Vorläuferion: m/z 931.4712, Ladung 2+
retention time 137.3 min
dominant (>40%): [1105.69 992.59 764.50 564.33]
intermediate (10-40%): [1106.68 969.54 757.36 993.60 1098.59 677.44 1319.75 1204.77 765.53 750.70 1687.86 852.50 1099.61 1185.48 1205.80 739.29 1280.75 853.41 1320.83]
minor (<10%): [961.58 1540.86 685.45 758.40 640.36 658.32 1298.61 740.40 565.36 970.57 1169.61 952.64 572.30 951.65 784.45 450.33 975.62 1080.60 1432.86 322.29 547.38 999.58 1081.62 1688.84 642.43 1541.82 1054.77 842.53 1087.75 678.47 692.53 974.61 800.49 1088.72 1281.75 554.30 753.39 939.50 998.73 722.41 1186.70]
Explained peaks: y2 at 322.29 | y3 at 450.33 | y4 at 564.33 | y5 at 677.44 | y6 at 764.50 | y8 at 992.59 | y9 at 1105.69 | y10 at 1204.77 | y11 at 1319.75 | y12 at 1432.86 | b6 at 658.32 | b7 at 757.36 | b9 at 969.54 | b10 at 1098.59 | b11 at 1185.48 | b12 at 1298.61 | b14 at 1540.86 | b15 at 1687.86 | y4-NH3 at 547.38 | y8-H2O at 974.61 | y8-NH3 at 975.62 | y9-H2O at 1087.75 | b6-H2O at 640.36 | b7-H2O at 739.29 | b8-H2O at 852.50 | b9-H2O at 951.65 | b9-NH3 at 952.64 | b10-H2O at 1080.60 | b12-H2O at 1280.75 | a8 at 842.53 | y4 M+1 at 565.36 | y5 M+1 at 678.47 | b7 M+1 at 758.40 | y6 M+1 at 765.53 | b9 M+1 at 970.57 | y8 M+1 at 993.60 | b10 M+1 at 1099.61 | y9 M+1 at 1106.68 | y10 M+1 at 1205.80 | y11 M+1 at 1320.83 | b14 M+1 at 1541.82 | b15 M+1 at 1688.84
Hits:
1. GQDELDVLVESINQFR (0.99)
Modifications: none
Monoisotopic mass: 1860.9218 Da
Bond coverage: 12 of 15
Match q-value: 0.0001
Neutral mass: 1860.928 Da

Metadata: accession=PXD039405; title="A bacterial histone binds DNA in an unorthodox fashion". Recorded for this sample: organism: Bdellovibrio bacteriovorus; material: cells; extract: sucrose gradient top fraction (soluble cytosolic proteins); method: LTQ Orbitrap Velos, CID, 120 min stepped gradient. Enzyme used for proteolysis: trypsin. Fragmentation technique: CID. Fragments were measured at unit resolution, so match them within 0.5 m/z.